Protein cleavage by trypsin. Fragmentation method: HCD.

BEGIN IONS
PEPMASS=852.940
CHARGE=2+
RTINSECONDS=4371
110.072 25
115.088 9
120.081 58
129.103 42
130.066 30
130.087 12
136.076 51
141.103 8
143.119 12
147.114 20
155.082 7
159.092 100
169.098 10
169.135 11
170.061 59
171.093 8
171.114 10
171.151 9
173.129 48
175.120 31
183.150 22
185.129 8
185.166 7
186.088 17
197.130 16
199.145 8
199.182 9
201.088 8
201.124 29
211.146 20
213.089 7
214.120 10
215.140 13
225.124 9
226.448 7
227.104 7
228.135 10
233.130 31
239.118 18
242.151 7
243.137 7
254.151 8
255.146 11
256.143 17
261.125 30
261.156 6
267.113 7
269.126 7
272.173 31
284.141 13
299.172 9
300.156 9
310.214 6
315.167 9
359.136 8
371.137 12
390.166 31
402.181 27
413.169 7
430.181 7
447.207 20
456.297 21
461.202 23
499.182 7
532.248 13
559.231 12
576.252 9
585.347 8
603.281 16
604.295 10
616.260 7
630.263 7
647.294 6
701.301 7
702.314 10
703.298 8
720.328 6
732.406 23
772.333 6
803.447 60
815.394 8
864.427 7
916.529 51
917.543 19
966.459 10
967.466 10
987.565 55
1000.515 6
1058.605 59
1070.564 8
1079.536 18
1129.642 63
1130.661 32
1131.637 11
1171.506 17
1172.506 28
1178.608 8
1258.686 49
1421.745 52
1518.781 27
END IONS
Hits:
1) WPYEAAAIAFEAIPR, 70%
2) WPYEAAALAFEAIPR, 30%
Mass alone cannot separate the I and L versions.
Neutral mass: 1703.865 Da
Annotated peaks for the leading candidate:
| m/z | ion |
|---|---|
| 175.120 | y1 |
| 272.173 | y2 |
| 456.297 | y4 |
| 585.347 | y5 |
| 732.406 | y6 |
| 803.447 | y7 |
| 916.529 | y8 |
| 987.565 | y9 |
| 1058.605 | y10 |
| 1129.642 | y11 |
| 1258.686 | y12 |
| 1421.745 | y13 |
| 1518.781 | y14 |
| 284.141 | b2 |
| 447.207 | b3 |
| 576.252 | b4 |
| 647.294 | b5 |
| 255.146 | y2-NH3 |
| 256.143 | a2 |
| 183.150 | internal IP-CO |
| 185.129 | internal AI |
| 201.088 | internal EA |
| 211.146 | internal IP |
| 214.120 | internal AAA |
| 233.130 | internal PY-CO |
| 261.125 | internal PY |
| 390.166 | internal PYE |
| 461.202 | internal PYEA |
| 603.281 | internal PYEAAA |
| 120.081 | immonium F |
| 136.076 | immonium Y |
| 159.092 | immonium W |
Likely interfering peptide: AAVSALQNQPIVNAVIDGDDIIYR (3+, m/z 852.45): b3 242.151, y8 966.459, y9 1079.536, y10 1178.608